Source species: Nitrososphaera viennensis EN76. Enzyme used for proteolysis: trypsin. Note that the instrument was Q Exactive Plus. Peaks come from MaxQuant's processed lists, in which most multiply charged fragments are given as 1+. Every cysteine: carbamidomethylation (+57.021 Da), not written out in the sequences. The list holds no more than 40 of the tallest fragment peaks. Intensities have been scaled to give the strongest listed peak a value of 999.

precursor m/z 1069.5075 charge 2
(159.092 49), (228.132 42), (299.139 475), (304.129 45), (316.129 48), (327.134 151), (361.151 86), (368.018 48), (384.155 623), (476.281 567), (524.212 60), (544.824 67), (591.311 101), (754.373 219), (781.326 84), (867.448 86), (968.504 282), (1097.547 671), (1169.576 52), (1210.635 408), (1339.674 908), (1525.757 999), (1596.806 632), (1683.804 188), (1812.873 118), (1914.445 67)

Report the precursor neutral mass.
2137.000 Da, found by subtracting 1.00728 from the m/z and multiplying the difference by 2.

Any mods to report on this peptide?
No, none to report.

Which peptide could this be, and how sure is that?
YYGASAWEIETLYDTLSR - almost certain

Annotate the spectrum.
  159.092 immonium W
  299.139 a2
  316.129 internal-WE
  327.134 b2
  384.155 b3
  476.281 y4
  524.212 b5-H2O
  591.311 y5
  754.373 y6
  781.326 b7-H2O
  867.448 y7
  968.504 y8
  1097.547 y9
  1210.635 y10
  1339.674 y11
  1525.757 y12
  1596.806 y13
  1683.804 y14

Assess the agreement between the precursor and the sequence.
The calculated value is m/z 1069.5075, and the resulting error is 0.0 ppm.

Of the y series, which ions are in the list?
y4, y5, y6, y7, y8, y9, y10, y11, y12, y13 and y14.

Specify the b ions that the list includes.
b2 and b3.

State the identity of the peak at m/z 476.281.
The peak at m/z 476.281 comes from y4, that is, the last 4 residues (TLSR), charge 1+.